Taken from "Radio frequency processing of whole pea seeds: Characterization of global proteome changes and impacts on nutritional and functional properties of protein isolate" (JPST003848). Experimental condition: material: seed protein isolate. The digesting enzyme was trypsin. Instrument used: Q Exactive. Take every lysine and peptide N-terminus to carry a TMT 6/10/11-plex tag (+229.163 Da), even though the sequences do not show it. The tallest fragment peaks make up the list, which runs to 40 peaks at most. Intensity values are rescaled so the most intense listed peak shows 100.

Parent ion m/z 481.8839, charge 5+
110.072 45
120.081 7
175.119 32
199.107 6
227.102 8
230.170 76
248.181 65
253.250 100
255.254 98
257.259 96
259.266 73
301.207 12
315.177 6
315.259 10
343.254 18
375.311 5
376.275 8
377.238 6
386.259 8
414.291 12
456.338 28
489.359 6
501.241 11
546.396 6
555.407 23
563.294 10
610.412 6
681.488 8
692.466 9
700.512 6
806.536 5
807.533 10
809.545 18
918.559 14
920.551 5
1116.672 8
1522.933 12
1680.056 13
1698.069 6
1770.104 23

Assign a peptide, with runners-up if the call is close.
IIVHPEFHSPVKPSGFR
Match probability: 99%

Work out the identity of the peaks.
immonium H 110.072
immonium F 120.081
y(1) 175.119
cleaved tag 230.170
a(1) 315.259
b(1) 343.254
b(5)-18^2 386.259
b(2) 456.338
b(3) 555.407
y(5) 563.294
b(4) 692.466
b(6) 918.559
y(6) 920.551
y(8) 1116.672